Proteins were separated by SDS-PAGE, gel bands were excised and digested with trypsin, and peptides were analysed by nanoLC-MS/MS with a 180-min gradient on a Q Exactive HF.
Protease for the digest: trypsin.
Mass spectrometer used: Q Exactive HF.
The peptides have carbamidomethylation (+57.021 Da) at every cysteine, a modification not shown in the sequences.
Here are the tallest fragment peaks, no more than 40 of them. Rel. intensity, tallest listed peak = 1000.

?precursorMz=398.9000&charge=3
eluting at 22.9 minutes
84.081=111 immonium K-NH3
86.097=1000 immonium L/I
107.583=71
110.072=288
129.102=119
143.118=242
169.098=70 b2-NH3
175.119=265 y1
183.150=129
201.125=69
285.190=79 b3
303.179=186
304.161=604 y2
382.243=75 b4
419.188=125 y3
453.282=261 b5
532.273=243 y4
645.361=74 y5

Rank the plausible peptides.
GKVPAPIIDQ(+0.98)R
Confidence: firm, 98%

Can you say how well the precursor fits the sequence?
Expected m/z 398.8996; deviation +1.1 ppm.

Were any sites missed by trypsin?
1, C-terminal to K2.